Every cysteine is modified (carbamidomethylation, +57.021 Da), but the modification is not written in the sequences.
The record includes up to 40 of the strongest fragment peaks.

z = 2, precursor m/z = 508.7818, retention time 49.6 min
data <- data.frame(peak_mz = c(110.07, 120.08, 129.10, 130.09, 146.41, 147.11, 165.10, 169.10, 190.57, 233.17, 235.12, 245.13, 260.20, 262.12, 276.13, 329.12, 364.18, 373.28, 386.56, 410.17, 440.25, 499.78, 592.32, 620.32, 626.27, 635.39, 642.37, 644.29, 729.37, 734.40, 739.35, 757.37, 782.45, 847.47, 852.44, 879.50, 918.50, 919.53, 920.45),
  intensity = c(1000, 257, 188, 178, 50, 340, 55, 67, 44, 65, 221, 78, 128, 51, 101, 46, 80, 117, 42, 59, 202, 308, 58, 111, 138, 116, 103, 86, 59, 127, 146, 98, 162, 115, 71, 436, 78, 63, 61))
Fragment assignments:
147.11	y1
260.20	y2
373.28	y3
782.45	y6
879.50	y7
440.25	y7++
235.12	b2
644.29	b5
757.37	b6
129.10	y1-H2O
130.09	y1-NH3
364.18	b3-H2O
626.27	b5-H2O
739.35	b6-H2O
852.44	b7-H2O
729.37	a6
499.78	prec-H2O++
245.13	internal PF
410.17	internal FFD
110.07	Imm-H
120.08	Imm-F
Candidates, best first:
1. HPFFDLLK: secure
Modifications: none
Monoisotopic mass: 1015.5491 Da
Precursor mass error: -0.1 ppm
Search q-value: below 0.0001
Neutral mass: 1015.549 Da

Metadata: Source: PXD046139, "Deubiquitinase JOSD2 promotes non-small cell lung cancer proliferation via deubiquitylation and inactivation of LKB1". Species: Homo sapiens. The sample: material: cell lysate affinity pull-down. The proteins had been digested by trypsin. Acquired on Q Exactive Plus with HCD.